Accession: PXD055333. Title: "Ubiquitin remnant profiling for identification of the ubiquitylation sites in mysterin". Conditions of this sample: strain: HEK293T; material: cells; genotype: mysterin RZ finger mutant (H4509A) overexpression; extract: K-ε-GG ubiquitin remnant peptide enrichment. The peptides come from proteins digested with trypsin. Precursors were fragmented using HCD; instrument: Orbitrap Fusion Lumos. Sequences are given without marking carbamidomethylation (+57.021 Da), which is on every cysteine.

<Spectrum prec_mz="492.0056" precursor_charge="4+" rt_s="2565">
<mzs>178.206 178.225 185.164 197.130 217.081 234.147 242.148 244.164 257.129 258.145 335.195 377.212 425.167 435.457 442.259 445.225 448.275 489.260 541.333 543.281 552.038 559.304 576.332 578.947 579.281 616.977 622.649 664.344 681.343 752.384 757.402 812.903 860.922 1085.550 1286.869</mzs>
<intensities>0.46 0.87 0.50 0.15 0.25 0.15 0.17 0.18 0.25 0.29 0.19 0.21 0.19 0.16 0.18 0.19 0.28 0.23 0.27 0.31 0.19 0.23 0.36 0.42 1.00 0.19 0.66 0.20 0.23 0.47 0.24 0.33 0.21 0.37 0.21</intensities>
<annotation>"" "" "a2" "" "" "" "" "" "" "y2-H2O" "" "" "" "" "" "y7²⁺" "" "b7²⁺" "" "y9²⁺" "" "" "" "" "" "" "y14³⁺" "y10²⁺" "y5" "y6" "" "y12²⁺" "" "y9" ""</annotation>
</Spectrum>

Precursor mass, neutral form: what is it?
Multiplying (m/z − 1.00728) by 4 gives a neutral mass of 1963.993 Da.

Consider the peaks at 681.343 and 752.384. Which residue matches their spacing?
The residue matching the gap of 71.041 is alanine (A), residue mass 71.037.

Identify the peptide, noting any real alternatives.
VLQCHK[+114.0429]PVHAEYLEK
Confidence: 99%

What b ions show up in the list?
b7.

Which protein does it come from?
Diphosphoinositol polyphosphate phosphohydrolase 2 (NUDT4, Q9NZJ9), residues 128 to 142 (other genes whose proteins hold it: 3).

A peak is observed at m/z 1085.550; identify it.
The annotation at m/z 1085.550 is y9, which stands for the last 9 residues (PVHAEYLEK), charge 1+.